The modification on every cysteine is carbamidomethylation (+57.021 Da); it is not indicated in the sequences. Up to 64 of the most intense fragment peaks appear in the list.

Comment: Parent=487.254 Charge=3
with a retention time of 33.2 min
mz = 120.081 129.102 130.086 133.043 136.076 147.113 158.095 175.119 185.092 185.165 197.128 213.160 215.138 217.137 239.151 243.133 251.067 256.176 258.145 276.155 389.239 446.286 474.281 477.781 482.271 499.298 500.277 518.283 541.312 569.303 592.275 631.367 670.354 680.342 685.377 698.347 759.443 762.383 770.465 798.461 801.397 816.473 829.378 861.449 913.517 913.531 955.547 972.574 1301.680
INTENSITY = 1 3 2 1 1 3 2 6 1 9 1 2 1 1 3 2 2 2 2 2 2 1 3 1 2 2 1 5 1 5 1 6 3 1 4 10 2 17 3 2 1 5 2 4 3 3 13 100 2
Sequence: VRPSEEMLELEK [very high, 99%]
PTMs: none; Formula: C62H106N16O22S; Explained intensity: 19%; Cleavages seen: 8 of 11; From protein: PALM2-AKAP2 fusion protein (PALM2AKAP2, Q9Y2D5); Taxon: Homo sapiens; Order not shown by the fragments: V1-R2, P3-E5
Peak annotations: 120.081 is b2-NH3++, 129.102 is y1-H2O, 130.086 is y1-NH3, 147.113 is y1, 239.151 is b2-NH3, 256.176 is b2, 258.145 is y2-H2O, 276.155 is y2, 389.239 is y3, 518.283 is y4, 541.312 is a5, 569.303 is b5, 631.367 is y5, 670.354 is a6, 680.342 is b6-H2O, 698.347 is b6
Probable co-eluting peptide: RGFIPNIR (2+), giving 175.119 is y1, 474.281 is b4, 499.298 is y4, 685.377 is b6, 798.461 is b7, 816.473 is y7

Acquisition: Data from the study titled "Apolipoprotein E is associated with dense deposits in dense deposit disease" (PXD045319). The biological source of the sample is Homo sapiens. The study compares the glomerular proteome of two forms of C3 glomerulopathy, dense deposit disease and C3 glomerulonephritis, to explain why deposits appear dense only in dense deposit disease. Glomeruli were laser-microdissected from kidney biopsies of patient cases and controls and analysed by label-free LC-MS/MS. The sample: material: laser-microdissected glomeruli (FFPE kidney biopsy). The digesting enzyme was trypsin.